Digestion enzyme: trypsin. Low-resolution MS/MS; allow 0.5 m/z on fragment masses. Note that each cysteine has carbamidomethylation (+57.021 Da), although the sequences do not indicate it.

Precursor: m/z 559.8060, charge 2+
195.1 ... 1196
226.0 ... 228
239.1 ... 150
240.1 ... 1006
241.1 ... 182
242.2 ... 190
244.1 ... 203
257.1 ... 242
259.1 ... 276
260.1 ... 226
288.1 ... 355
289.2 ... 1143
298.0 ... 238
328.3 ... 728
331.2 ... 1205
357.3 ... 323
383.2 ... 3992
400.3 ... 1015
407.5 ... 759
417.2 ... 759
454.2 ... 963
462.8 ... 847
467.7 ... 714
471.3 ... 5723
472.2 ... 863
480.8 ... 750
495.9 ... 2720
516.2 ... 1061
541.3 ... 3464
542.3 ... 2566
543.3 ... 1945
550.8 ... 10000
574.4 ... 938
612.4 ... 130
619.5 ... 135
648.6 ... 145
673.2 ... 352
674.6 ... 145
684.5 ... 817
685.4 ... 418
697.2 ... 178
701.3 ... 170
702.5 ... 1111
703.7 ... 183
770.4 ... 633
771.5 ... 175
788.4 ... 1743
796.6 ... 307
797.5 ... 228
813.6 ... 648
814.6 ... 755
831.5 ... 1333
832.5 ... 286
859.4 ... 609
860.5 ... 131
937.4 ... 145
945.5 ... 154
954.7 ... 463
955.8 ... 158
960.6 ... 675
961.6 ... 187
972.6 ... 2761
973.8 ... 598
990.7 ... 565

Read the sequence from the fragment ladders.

Neutral mass 1117.597 Da (precursor m/z 559.8060, 2+).

y fragments, read from the C-terminus, starting with one water and one proton (19.018):
y? 331.2: +312.2 = a mass that would fit R + R
y? 574.4: +243.2 = a gap (could be D + K/Q, or E + N, or G + W, or R + S, in either order)
y? 702.5: +128.1 = K/Q
y? 831.5: +129.0 = E
y? 960.6: +129.1 = E
Subtract the last y ion from the whole peptide (MH+): 158.0 = a gap (could be A + S, or G + T, in either order)

b series, read from the N-terminus, beginning at a proton (1.007):
b? 288.1: +287.1 = a gap (could be M + R, or T + W, in either order)
b? 417.2: +129.1 = E
b? 673.2: +256.0 = a mass that would fit K/Q + K/Q
b? 788.4: +115.2 = D
b? 859.4: +71.0 = A
b? 972.6: +113.2 = L/I
Mass difference, last b ion to MH+ minus H2O: 128.0 = K/Q

The complement of y 574.4 lies 128.0 from b 673.2: K/Q

Partial sequence: <158.0>EE(K/Q)(K/Q)DAL(K/Q). Read L as L or I.

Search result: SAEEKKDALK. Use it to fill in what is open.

- SA: calculated 158.069, observed 158.0
Calculated mass 1117.598 Da; observed 1117.597 Da.

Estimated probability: 0.99
Assigned peaks: 550.8 (parent-H2O++), 972.6 (b9), 788.4 (b7), 831.5 (y7), 331.2 (y3), 702.5 (y6), 516.2 (y9++), 574.4 (y5), 684.5 (y6-H2O), 417.2 (b4), 814.6 (y7-NH3), 480.8 (y8++), 960.6 (y8), 813.6 (y7-H2O), 770.4 (b7-H2O), 859.4 (b8), 973.8 (b9 iso1), 288.1 (b3), 673.2 (b6), 832.5 (y7 iso1), 961.6 (y8 iso1), 703.7 (y6 iso1), 771.5 (b7-H2O iso1), 860.5 (b8 iso1)